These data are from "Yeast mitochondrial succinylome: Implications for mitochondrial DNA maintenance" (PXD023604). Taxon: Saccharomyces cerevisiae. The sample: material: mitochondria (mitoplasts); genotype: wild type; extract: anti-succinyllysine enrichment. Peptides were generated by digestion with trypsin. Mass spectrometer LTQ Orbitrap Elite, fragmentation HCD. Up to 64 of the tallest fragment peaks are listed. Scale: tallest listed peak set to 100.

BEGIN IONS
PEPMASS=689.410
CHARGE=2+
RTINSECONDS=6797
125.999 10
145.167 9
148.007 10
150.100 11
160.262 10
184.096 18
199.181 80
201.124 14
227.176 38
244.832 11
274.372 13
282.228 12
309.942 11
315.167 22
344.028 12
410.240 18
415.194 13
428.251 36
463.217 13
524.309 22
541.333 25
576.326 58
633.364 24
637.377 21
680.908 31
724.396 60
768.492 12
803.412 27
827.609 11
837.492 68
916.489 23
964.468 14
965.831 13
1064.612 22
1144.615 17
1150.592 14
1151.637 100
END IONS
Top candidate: LLSNLLSTFNKK (confidence 0.99)
Modified residues: none; Calculated monoisotopic mass: 1376.8028 Da; Matched intensity: 66%; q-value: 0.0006; Organism: Saccharomyces cerevisiae; Order not fixed by the main ion series: T8-K12
Assignments: {"199.18": "a2", "201.12": "int. LS", "227.18": "b2", "315.17": "int. LSN", "410.24": "b4-18", "428.25": "b4", "524.31": "b5-17", "541.33": "b5", "576.33": "y10^2+", "637.38": "y5", "680.91": "prec-17^2+", "724.40": "y6", "837.49": "y7", "1064.61": "y9", "1151.64": "y10"}